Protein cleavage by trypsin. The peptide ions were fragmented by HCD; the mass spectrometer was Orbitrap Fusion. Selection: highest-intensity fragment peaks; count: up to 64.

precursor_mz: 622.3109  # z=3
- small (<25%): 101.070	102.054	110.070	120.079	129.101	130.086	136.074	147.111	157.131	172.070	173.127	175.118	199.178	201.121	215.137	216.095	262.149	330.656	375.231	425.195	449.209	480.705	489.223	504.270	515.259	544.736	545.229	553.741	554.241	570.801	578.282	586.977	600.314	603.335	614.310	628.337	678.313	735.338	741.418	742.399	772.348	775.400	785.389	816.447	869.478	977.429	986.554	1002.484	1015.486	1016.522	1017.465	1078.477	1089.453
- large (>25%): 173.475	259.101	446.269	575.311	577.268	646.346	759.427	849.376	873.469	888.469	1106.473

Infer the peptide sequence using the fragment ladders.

Neutral mass 1863.911 Da (precursor m/z 622.3109, 3+).

y series (read from the C-terminus; start 19.018, water plus a proton):
y1 175.118: +156.100 = R
y2 262.149: +87.031 = S
y3 375.231: +113.082 = L/I
y4 446.269: +71.038 = A
y5 575.311: +129.042 = E
y6 646.346: +71.035 = A
y7 759.427: +113.081 = L/I
y8 888.469: +129.042 = E
y9 1016.522: +128.053 = Q
Between the last y ion and the whole peptide (MH+): 848.40 = an open gap

In the b series, reading runs from the N-terminus and begins at a proton (1.007):
b ion 449.209: +448.202 = an open gap
b ion 577.268: +128.059 = Q
b ion 678.313: +101.045 = T
b ion 735.338: +57.025 = G
b ion 849.376: +114.038 = N
b ion 977.429: +128.053 = Q
b ion 1106.473: +129.044 = E

The steps fix [448.202]QTGNQELAEALSR, where a mass stands for residues that they leave open. Read L as L or I.

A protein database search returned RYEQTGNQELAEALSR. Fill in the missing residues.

The gap of 448.202 is RYE, calculated 448.207.
The whole peptide comes to 1863.908 Da, against 1863.911 measured.

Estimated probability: 0.99
Labelled peaks:
m/z 101.07: Q immonium
m/z 102.05: E immonium
m/z 136.07: Y immonium
m/z 172.07: internal-GN
m/z 173.13: internal-LS-CO
m/z 175.12: y(1)
m/z 201.12: internal-LS
m/z 262.15: y(2)
m/z 330.66: b(5)-H2O 2+
m/z 375.23: y(3)
m/z 425.20: b(7) 2+
m/z 446.27: y(4)
m/z 449.21: b(3)
m/z 480.71: b(8)-NH3 2+
m/z 489.22: b(8) 2+
m/z 544.74: b(9)-H2O 2+
m/z 545.23: b(9)-NH3 2+
m/z 553.74: b(9) 2+
m/z 554.24: b(9) 2+ 13C
m/z 575.31: y(5)
m/z 577.27: b(4)
m/z 628.34: y(6)-H2O
m/z 646.35: y(6)
m/z 678.31: b(5)
m/z 735.34: b(6)
m/z 741.42: y(7)-H2O
m/z 742.40: y(7)-NH3
m/z 759.43: y(7)
m/z 849.38: b(7)
m/z 888.47: y(8)
m/z 977.43: b(8)
m/z 1016.52: y(9)
m/z 1078.48: a(9)
m/z 1089.45: b(9)-NH3
m/z 1106.47: b(9)
Another precursor seems to contribute: SGNLGGGVVSIER, charge 2, m/z 622.83; its peaks: b(3) 259.10, y(4) 504.27, y(8) 816.45, y(9) 873.47, y(10) 986.55